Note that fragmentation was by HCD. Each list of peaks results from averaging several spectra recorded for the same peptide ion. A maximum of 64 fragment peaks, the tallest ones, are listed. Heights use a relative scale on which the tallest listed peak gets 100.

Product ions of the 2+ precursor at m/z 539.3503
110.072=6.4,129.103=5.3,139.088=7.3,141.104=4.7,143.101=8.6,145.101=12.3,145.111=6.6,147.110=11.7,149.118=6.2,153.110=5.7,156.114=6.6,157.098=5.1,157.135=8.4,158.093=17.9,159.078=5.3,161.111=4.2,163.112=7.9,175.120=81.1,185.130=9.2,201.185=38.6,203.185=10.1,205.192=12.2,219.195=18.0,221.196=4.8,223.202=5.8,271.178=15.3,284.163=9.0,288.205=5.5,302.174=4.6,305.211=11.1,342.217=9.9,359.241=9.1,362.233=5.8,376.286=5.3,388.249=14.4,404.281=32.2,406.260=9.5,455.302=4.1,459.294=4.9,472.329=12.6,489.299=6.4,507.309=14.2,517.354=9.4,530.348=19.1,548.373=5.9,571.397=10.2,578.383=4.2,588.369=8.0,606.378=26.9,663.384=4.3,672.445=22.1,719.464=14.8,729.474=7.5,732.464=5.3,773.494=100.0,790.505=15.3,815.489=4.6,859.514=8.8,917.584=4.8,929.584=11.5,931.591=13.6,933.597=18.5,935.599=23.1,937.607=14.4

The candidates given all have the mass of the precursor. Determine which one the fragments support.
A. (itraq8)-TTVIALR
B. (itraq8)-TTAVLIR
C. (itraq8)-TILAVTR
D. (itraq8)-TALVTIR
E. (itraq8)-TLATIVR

The answer is A, (itraq8)-TTVIALR. Ion types: b and y; matched: 11 for A, 7 for B, 3 for C, 5 for D and 3 for E.

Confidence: high, 99%
Matched peaks:
175.120,y1
288.205,y2
359.241,y3
472.329,y4
571.397,y5
672.445,y6
406.260,b1
507.309,b2
606.378,b3
719.464,b4
790.505,b5
158.093,y1-NH3
271.178,y2-NH3
342.217,y3-NH3
455.302,y4-NH3
489.299,b2-H2O
588.369,b3-H2O
578.383,a3
530.348,precursor-H2O^2
305.211,intact tag